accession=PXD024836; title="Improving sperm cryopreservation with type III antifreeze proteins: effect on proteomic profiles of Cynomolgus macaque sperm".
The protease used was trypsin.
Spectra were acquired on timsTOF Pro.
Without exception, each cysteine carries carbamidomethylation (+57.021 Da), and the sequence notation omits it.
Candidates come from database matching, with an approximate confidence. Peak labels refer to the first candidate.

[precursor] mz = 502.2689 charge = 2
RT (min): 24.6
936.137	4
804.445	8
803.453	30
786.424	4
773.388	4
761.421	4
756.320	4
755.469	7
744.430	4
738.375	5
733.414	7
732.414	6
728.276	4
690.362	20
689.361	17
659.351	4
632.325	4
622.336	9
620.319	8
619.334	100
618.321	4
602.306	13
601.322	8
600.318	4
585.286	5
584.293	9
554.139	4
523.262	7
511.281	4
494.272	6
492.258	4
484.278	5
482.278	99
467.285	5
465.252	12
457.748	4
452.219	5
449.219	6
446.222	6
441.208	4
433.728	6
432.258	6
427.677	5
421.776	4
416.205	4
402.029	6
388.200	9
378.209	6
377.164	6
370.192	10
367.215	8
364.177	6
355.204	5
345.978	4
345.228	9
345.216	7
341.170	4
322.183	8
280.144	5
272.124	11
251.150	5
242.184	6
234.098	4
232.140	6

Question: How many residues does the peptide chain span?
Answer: 9 residues long.

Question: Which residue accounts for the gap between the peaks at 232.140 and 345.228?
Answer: The spacing of 113.088 matches leucine or isoleucine (L/I), whose residue mass is 113.084.

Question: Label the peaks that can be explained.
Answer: y(2)+ +GR (232.14); y(3)+ +L (345.23); y(4)+ +H (482.28); y(5)+ +H (619.33); y(6)+ +L (732.41); y(7)+ +A (803.45); b(3)+ +AEA (272.12); y(4)-NH3+ (465.25); y(5)-NH3+ (602.31); y(7)-NH3+ (786.42); y(8)-H2O++ (457.75); int. ALH (322.18)

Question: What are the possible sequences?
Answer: AEALHHLGR (0.99)

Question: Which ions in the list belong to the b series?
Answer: b3.

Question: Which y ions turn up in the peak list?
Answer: y2, y3, y4, y5, y6 and y7.

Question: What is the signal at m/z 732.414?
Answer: m/z 732.414, ion y(6)+, the last 6 residues (LHHLGR), charge 1+.